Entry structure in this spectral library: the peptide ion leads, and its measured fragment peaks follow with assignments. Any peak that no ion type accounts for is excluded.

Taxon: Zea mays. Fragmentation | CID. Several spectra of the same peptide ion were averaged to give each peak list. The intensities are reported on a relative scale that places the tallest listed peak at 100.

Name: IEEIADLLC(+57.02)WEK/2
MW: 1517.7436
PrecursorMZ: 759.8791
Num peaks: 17
215.137 13 a(2)
243.130 20 b(2)
372.170 61 b(3)
443.213 15 int. EEIA
462.227 23 y(3)
485.254 22 b(4)
556.288 9 b(5)
622.256 49 y(4)
653.302 7 b(6)-H2O
671.316 17 b(6)
735.340 36 y(5)
784.397 12 b(7)
848.423 26 y(6)
963.453 68 y(7)
1034.485 100 y(8)
1147.568 27 y(9)
1276.610 31 y(10)
ID confidence: 99%

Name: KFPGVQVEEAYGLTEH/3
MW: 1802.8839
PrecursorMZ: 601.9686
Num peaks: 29
382.201 16 int. PGVQ
386.159 25 y(3)
430.238 10 b(4)
443.239 8 b(8) 2+
481.267 15 int. PGVQV
499.241 22 y(4)
507.758 12 b(9) 2+
529.305 33 b(5)
543.276 9 b(10) 2+
556.264 100 y(5)
565.260 9 y(10)-H2O 2+
610.309 11 int. PGVQVE
640.337 11 b(6)-NH3
657.363 69 b(6)
701.312 8 y(6)-H2O
719.325 97 y(6)
756.431 40 b(7)
764.857 19 y(14) 2+
772.353 5 y(7)-H2O
790.362 53 y(7)
885.475 26 b(8)
901.390 11 y(8)-H2O
919.404 49 y(8)
1014.510 24 b(9)
1030.434 8 y(9)-H2O
1048.446 23 y(9)
1068.522 11 b(10)-NH3
1085.551 36 b(10)
1147.513 11 y(10)
ID confidence: 99%

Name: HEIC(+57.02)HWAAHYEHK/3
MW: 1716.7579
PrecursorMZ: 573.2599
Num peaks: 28
267.104 53 b(2)
284.167 25 y(2)
339.138 18 b(5) 2+
380.186 33 b(3)
432.178 71 b(6) 2+
467.695 71 b(7) 2+
512.227 15 y(8)-H2O 2+
540.215 46 b(4)
567.247 93 precursor-H2O 3+
576.268 39 y(4)
649.279 69 a(5)
669.791 26 y(10) 2+
677.273 100 b(5)
695.322 21 y(5)-H2O
713.323 61 y(5)
717.792 77 b(11) 2+
726.324 37 y(11) 2+
726.819 40 y(11) 2+ isotope
782.344 26 y(12)-NH3 2+
784.364 70 y(6)
786.313 15 b(12) 2+
786.828 13 b(12) 2+ isotope
790.846 76 y(12) 2+
837.388 22 y(7)-H2O
855.398 98 y(7)
934.396 15 b(7)
1005.437 34 b(8)
1041.482 45 y(8)
ID confidence: 99%

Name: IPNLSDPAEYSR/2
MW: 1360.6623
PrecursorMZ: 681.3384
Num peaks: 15
325.175 6 b(3)
425.209 21 y(3)
438.272 5 b(4)
616.265 6 y(11)-NH3 2+
622.308 8 b(6)-H2O
624.786 100 y(11) 2+
640.319 18 b(6)
672.328 6 precursor-H2O 2+
672.819 5 precursor-NH3 2+
722.339 58 y(6)
820.319 4 y(7)-NH3
837.360 15 y(7)
924.383 43 y(8)
1037.474 10 y(9)
1151.529 10 y(10)
ID confidence: 99%

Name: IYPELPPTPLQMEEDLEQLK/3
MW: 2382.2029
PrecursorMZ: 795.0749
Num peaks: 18
249.155 17 a(2)
503.246 19 b(4)
567.762 14 y(9) 2+
588.331 36 a(5)
616.324 99 b(5)
634.347 32 int. PPTPLQ
736.860 44 y(12) 2+
737.359 48 y(12) 2+ isotope
745.401 29 y(6)
874.436 32 y(7)
884.432 100 y(15) 2+
893.463 24 b(8)-H2O
911.471 35 b(8)
1003.482 41 y(8)
1005.494 17 y(17) 2+
1054.026 44 y(18) 2+
1134.525 37 y(9)
1262.584 30 y(10)
ID confidence: 99%

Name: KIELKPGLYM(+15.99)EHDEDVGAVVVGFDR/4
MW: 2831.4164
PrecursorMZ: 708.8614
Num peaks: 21
290.144 8 y(2)
344.135 9 int. EDV
477.195 9 y(4)-NH3
494.226 53 y(4)
593.295 100 y(5)
605.615 27 b(15) 3+
612.401 16 b(5)
613.397 8 b(5) isotope
638.641 7 b(16) 3+
692.361 56 y(6)
728.379 7 b(12) 2+
773.415 5 y(7)-H2O
791.436 15 y(7)
792.429 8 y(7) isotope
902.482 13 y(9)-NH3
907.916 16 b(15) 2+
919.490 22 y(9)
957.457 10 b(16) 2+
985.969 19 b(17) 2+
1021.489 40 b(18) 2+
1071.016 40 b(19) 2+
ID confidence: 99%